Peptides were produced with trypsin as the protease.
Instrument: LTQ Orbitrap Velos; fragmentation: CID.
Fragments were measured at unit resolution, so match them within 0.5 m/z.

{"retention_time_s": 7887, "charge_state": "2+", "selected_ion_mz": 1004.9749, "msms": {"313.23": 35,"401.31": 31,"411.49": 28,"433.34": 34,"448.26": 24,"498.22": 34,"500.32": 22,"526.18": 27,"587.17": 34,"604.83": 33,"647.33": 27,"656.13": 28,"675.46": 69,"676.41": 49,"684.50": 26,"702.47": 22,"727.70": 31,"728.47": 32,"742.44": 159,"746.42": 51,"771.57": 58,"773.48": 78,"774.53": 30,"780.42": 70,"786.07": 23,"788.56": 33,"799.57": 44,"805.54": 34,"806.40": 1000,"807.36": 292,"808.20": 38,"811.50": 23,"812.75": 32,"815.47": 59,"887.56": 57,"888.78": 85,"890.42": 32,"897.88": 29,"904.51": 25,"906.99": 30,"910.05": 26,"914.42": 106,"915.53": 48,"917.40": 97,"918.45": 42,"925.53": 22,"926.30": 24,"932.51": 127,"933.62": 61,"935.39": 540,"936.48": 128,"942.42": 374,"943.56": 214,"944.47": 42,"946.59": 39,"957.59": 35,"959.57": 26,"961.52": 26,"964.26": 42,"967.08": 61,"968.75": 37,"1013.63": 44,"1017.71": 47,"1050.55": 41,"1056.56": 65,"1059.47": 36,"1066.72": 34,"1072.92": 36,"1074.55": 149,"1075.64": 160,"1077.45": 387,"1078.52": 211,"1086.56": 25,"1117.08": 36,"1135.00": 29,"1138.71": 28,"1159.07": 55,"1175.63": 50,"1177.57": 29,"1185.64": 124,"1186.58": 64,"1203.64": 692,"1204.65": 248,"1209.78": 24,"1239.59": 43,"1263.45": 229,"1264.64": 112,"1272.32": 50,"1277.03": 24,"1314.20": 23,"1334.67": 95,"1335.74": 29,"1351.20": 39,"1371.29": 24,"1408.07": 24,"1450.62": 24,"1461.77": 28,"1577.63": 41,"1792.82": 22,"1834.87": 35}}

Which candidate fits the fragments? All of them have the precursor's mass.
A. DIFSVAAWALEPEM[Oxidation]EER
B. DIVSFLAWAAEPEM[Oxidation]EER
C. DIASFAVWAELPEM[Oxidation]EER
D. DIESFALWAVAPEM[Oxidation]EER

The answer is B, DIVSFLAWAAEPEM[Oxidation]EER. Series b and y, matched ions: 9 for A, 13 for B, 9 for C and 5 for D.

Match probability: 99%
Peak assignments:
433.34 → y3
647.33 → a6
675.46 → b6
728.47 → b7-18
746.42 → b7
806.40 → y6
807.36 → y6 M+1
904.51 → a8
914.42 → b8-18
915.53 → b8-18 M+1
917.40 → y7-18
932.51 → b8
933.62 → b8 M+1
935.39 → y7
936.48 → y7 M+1
1056.56 → b10-18
1059.47 → y9-18
1074.55 → b10
1077.45 → y9
1078.52 → y9 M+1
1175.63 → a11
1185.64 → b11-18
1186.58 → b11-18 M+1
1203.64 → b11
1204.65 → b11 M+1
1263.45 → y10
1264.64 → y10 M+1
1334.67 → y11
1335.74 → y11 M+1
1577.63 → y13-17
1834.87 → b16